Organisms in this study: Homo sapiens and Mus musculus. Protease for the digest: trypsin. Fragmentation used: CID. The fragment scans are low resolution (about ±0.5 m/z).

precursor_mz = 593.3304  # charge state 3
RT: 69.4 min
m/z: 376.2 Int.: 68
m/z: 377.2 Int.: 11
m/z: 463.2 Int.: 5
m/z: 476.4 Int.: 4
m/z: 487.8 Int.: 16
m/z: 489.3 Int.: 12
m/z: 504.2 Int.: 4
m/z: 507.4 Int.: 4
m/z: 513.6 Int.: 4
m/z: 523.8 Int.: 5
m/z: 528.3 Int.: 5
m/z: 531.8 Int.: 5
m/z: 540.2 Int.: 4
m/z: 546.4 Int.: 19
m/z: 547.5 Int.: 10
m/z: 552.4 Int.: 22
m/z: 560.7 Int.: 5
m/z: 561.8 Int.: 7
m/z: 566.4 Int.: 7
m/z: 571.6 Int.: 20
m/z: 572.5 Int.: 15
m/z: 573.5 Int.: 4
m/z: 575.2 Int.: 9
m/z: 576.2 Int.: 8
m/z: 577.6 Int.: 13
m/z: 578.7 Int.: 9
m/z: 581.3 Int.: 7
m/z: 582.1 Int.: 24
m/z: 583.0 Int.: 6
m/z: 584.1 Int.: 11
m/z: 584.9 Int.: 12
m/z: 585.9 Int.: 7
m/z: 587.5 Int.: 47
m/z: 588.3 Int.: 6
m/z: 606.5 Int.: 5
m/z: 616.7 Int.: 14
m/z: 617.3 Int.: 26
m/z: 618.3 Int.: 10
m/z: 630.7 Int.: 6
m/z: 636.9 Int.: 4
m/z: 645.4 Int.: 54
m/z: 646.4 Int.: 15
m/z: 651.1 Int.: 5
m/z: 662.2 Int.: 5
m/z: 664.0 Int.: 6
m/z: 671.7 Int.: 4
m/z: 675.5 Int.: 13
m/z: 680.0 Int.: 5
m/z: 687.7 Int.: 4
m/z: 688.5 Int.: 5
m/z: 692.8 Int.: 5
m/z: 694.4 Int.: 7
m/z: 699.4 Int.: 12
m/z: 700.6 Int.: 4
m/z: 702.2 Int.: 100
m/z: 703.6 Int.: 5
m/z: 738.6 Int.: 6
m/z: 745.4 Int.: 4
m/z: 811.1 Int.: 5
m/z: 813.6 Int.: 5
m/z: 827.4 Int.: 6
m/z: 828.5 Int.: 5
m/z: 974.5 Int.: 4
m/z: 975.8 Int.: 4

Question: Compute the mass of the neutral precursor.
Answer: From (m/z − 1.00728) × 3 we get 1776.969 Da.

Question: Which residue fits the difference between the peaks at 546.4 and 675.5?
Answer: Taking the difference yields 129.1, in agreement with glutamate (E), residue mass 129.0.

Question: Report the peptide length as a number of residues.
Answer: 11 residues long.

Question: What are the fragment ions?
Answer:
| m/z | ion |
|---|---|
| 376.2 | y1 |
| 489.3 | y2 |
| 546.4 | y3 |
| 675.5 | y4 |
| 476.4 | y6++ |
| 540.2 | y7++ |
| 699.4 | b4 |
| 827.4 | b5 |
| 974.5 | b6 |
| 487.8 | b6++ |
| 552.4 | b7++ |
| 617.3 | b8++ |
| 645.4 | b9++ |
| 702.2 | b10++ |
| 587.5 | precursor-H2O+++ |
| 377.2 | y1 13C |

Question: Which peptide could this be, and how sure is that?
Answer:
1. (+229.16)-DLLQQM(+15.99)EEGLK(+229.16) [secure]

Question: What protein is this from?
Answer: LanC-like protein 2 (LANCL2, Q9NS86, Homo sapiens), residues 83 to 93 (shared; other genes: 1).

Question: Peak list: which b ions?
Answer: b4, b5, b6, b7, b8, b9 and b10.

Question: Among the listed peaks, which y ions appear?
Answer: y1, y2, y3, y4, y6 and y7.

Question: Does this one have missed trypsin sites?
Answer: None.